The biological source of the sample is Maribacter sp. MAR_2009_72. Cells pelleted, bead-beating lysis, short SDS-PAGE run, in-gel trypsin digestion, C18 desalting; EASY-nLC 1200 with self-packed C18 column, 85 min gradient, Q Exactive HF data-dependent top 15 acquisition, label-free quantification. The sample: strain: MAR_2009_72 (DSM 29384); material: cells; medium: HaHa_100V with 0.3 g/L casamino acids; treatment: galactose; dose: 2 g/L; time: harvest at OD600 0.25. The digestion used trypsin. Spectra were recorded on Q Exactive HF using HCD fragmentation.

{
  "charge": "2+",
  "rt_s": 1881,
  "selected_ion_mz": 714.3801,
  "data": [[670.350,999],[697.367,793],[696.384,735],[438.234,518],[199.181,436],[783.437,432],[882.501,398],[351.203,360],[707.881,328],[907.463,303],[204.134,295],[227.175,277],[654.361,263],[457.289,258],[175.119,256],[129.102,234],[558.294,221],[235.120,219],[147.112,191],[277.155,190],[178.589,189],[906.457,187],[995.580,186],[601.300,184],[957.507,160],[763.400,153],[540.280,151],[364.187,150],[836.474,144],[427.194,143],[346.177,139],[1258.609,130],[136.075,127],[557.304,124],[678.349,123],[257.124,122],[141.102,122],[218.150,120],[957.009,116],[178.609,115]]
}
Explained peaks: y1 147.112, y6 670.350, y7 783.437, y8 882.501, y9 995.580, y1-H2O 129.102, int. PSNQ 427.194
Peptide: SSGNSLVIPSNQPK
Reliability: highly likely
Modified residues: none | Elemental formula: C60H102N18O22 | Theoretical neutral mass: 1426.7416 Da | Share of listed intensity explained: 24% | Bond coverage: 5 of 13